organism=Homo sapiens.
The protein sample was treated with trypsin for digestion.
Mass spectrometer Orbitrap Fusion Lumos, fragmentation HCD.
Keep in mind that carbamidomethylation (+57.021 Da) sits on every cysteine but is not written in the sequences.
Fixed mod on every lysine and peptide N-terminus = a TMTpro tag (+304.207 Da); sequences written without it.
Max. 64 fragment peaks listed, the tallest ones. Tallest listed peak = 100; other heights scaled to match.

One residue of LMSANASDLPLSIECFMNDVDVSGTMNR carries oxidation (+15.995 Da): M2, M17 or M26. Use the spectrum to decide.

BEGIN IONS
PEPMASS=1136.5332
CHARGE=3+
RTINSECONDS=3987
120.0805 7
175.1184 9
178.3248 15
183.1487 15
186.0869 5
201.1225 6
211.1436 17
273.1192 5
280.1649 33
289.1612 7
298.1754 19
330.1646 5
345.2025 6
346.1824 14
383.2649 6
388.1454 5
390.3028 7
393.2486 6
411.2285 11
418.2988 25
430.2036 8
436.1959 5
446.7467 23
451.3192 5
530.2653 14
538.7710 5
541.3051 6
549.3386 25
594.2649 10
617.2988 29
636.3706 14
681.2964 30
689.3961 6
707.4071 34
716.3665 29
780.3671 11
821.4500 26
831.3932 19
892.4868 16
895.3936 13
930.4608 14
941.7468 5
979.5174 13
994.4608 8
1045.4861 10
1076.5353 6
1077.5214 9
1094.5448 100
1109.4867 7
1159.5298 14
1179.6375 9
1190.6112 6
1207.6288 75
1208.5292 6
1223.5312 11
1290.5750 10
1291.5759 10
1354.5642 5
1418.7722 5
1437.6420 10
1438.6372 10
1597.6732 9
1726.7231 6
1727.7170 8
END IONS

Agreement with y6 at 681.2964, y7 at 780.3671 and y8 at 895.3936 is found for M26 but not for M17. Agreement with b4 at 707.4071, b8 at 1094.5448 and b9 at 1207.6288 is found for M26 but not for M2. The peptide is LMSANASDLPLSIECFMNDVDVSGTM(+15.99)NR, with the modification on M26.

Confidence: 99%
Fragment ions: 120.08 [immonium F], 175.12 [y1], 183.15 [internal LP-CO], 186.09 [internal AN], 201.12 [internal LS], 211.14 [internal LP], 273.12 [internal SAN], 280.16 [internal PLS-H2O], 289.16 [y2], 298.18 [internal PLS], 330.16 [internal SIE], 388.15 [internal NASD], 390.30 [a1], 418.30 [b1], 436.20 [y3], 530.27 [y5-CH4SO], 549.34 [b2], 594.26 [y5], 617.30 [y6-CH4SO], 636.37 [b3], 681.30 [y6], 689.40 [b4-H2O], 707.41 [b4], 716.37 [y7-CH4SO], 780.37 [y7], 821.45 [b5], 831.39 [y8-CH4SO], 892.49 [b6], 895.39 [y8], 930.46 [y9-CH4SO], 979.52 [b7], 994.46 [y9], 1045.49 [y10-CH4SO], 1076.54 [b8-H2O], 1077.52 [b8-NH3], 1094.54 [b8], 1109.49 [y10], 1159.53 [y11-CH4SO], 1179.64 [a9], 1190.61 [b9-NH3], 1207.63 [b9], 1223.53 [y11], 1290.58 [y12-CH4SO], 1291.58 [y12-CH4SO iso1], 1354.56 [y12], 1437.64 [y13-CH4SO], 1438.64 [y13-CH4SO iso1], 1597.67 [y14-CH4SO], 1726.72 [y15-CH4SO], 1727.72 [y15-CH4SO iso1]